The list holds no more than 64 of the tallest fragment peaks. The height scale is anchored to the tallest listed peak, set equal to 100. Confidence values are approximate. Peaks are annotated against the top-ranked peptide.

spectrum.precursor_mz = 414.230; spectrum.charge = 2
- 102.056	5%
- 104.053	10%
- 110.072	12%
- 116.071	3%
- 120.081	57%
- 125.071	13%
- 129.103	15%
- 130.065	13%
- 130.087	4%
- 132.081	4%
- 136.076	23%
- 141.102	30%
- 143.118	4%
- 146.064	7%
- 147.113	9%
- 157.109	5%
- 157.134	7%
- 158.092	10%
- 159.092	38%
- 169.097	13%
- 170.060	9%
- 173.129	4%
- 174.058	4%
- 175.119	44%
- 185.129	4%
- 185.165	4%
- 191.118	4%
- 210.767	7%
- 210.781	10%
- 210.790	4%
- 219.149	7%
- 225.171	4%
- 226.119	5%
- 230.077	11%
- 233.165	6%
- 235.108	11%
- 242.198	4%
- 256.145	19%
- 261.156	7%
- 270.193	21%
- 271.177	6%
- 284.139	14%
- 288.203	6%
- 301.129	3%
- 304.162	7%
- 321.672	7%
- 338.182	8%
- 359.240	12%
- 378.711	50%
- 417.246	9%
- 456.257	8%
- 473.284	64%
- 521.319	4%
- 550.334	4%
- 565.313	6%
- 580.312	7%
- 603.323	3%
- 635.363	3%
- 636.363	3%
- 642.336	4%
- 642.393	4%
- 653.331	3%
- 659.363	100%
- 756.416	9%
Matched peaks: 175.119 y1 +R; 288.203 y2 +L; 359.240 y3 +A; 473.284 y4 +N; 659.363 y5 +W; 756.416 y6 +P; 378.711 y6++; 169.097 b2 +AP; 157.109 y1-H2O; 158.092 y1-NH3; 270.193 y2-H2O; 271.177 y2-NH3; 456.257 y4-NH3; 642.336 y5-NH3; 321.672 y5-NH3++; 141.102 a2; 157.134 internal AL-CO; 185.129 internal AL; 256.145 internal PW-CO; 284.139 internal PW; 301.129 internal WN; 159.092 imm. W
Best candidate: APWNALR [99%]
Modifications: none
Chemical formula: C38H58N12O9
Calculated mass: 826.4450 Da
Share of listed intensity explained: 58%
Measured neutral mass: 826.445 Da
Order not fixed by the main ion series: none

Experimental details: The sample was sourced from Macrostomum lignano. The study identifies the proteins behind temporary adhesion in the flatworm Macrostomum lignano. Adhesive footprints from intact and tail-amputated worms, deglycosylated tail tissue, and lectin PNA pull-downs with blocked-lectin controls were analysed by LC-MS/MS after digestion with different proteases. Sample conditions: strain: DV1; material: tail tissue; extract: deglycosylated. Proteins were subjected to digestion with trypsin. MS2 spectra: HCD, acquired on Q Exactive.